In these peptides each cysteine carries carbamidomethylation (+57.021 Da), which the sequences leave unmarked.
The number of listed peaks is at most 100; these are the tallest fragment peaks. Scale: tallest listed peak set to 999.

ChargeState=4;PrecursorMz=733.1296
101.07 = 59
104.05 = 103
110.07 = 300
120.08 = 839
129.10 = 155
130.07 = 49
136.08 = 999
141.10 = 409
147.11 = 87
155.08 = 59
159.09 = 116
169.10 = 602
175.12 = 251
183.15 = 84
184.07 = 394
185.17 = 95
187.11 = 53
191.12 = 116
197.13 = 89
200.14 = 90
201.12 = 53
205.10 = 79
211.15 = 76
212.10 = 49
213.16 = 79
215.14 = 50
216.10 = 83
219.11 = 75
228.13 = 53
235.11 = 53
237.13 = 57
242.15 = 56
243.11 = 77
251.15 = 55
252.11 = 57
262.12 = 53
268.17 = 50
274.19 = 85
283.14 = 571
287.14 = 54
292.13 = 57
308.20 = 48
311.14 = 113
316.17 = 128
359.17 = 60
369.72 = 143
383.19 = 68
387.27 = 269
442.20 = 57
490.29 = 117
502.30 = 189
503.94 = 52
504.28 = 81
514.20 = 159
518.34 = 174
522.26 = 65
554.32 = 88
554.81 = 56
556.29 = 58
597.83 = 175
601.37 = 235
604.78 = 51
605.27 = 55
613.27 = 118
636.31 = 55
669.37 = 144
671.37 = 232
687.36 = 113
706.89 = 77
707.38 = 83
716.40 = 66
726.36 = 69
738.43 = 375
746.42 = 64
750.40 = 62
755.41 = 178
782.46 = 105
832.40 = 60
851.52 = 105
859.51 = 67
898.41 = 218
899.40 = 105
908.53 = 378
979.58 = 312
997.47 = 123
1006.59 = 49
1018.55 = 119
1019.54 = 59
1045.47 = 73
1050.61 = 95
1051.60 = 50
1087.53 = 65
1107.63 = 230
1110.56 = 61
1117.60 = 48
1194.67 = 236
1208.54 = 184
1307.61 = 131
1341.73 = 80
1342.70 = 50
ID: YFGDIVHNFDVLPAFSGAAGLHVDLVR (prob. 99%)
PTMs: none
Formula: C137H201N35O37
Mass error: -1.0 ppm
Share of listed intensity explained: 71%
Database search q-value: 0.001
Protein's organism: Neurospora crassa
Termini: one end was not made by the enzyme
Order taken from the database: Y1-F2, G3-H7, N8-D10
Annotation: imm(Y) 136.08, imm(F) 120.08, internal PA 169.10, a2 283.14, internal PA-CO 141.10, y8 908.53, y6 738.43, y9 979.58, imm(H) 110.07, y3 387.27, y1 175.12, y12 1194.67, y5 601.37, y13^2 671.37, y11 1107.63, y4 502.30, b10 1208.54, y15^2 755.41, y12^2 597.83, internal HNFD 514.20, y6^2 369.72, b11 1307.61, internal PAF 316.17, y9^2 490.29, internal AF-CO 191.12, b2 311.14, y7 851.52, internal IV-CO 185.17, y10 1050.61, y11^2 554.32, y2 274.19, internal LP-CO 183.15, internal SGA 216.10, y14^2+i 707.38, y15^3+i 504.28, y13 1341.73, internal FG 205.10, internal IV 213.16, y14^2 706.89, internal LP 211.15, internal AF 219.11, b21-H2O^2 1087.53, b7 832.40, internal HN 252.11, internal FSG 292.13, internal VH 237.13, internal AGL 242.15, b10^2+i 605.27, internal LH 251.15, internal SGAA 287.14, internal FS 235.11, internal NF 262.12, y15^3 503.94, b10^2 604.78

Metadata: The biological source of the sample is Neurospora crassa. Experimental condition: strain: FGSC 2489; genotype: wild type; medium: Vogel's salts, pre-grown on 2% sucrose; treatment: D-xylose; dose: 2 mM; time: 2 minute. Proteins were subjected to digestion with trypsin. Instrument of acquisition: Q Exactive.